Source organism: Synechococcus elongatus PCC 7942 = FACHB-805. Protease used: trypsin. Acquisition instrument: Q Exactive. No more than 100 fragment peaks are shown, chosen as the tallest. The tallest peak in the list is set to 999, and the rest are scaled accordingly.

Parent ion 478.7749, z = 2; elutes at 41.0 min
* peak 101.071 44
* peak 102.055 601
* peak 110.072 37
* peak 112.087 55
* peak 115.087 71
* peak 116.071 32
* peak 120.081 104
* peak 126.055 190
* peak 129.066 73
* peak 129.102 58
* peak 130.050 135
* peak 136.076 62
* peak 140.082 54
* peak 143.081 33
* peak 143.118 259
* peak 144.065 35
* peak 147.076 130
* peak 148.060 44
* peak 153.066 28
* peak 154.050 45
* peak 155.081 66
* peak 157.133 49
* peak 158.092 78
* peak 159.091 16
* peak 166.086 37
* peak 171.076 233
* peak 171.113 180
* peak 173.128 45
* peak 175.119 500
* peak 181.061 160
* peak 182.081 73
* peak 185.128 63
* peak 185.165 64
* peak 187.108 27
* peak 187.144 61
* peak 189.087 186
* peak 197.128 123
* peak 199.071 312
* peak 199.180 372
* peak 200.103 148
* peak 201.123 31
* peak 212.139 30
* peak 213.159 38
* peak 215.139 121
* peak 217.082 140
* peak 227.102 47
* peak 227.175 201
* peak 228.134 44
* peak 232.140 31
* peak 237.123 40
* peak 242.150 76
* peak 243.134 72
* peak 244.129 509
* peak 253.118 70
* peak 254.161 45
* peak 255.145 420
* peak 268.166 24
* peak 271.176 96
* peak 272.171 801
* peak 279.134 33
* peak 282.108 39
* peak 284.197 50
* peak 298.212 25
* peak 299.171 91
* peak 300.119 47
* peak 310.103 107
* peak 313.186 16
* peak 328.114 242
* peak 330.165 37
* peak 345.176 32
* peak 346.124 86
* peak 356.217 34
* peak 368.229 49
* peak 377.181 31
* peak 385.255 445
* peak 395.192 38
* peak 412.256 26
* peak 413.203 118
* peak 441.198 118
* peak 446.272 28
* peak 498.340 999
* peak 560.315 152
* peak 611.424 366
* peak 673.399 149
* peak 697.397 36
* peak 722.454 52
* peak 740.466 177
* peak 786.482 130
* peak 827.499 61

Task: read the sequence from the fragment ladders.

The uncharged mass of the precursor at m/z 478.7749 (2+) is 955.535 Da.

y series | from C-terminus | start H2O + H+ (19.018):
y1 175.119: +156.101 = R
y2 272.171: +97.052 = P
y3 385.255: +113.084 = L/I
y4 498.340: +113.085 = L/I
y5 611.424: +113.084 = L/I
y6 740.466: +129.042 = E
y7 827.499: +87.033 = S
Last y ion to MH+: 129.04 = E

Reading the b ions from the N-terminus, with a proton (1.007) as the start:
b2 217.082: +216.075 = possibly D + T, or E + S
b3 346.124: +129.042 = E

Peptide match ESEILIPR; calc. mass 955.534 Da. Caveat: nothing in these steps tells L from I.

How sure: 99%
Peak labels:
102.055 → a1
112.087 → R-NH3 immonium
158.092 → y1-NH3
175.119 → y1
189.087 → a2
199.071 → b2-H2O
199.180 → internal-IL-CO
215.139 → internal-EI-CO
217.082 → b2
227.175 → internal-IL
243.134 → internal-EI
254.161 → y2-H2O
255.145 → y2-NH3
272.171 → y2
328.114 → b3-H2O
330.165 → internal-SEI
346.124 → b3
356.217 → internal-EIL
368.229 → y3-NH3
385.255 → y3
441.198 → b4-H2O
498.340 → y4
611.424 → y5
722.454 → y6-H2O
740.466 → y6
827.499 → y7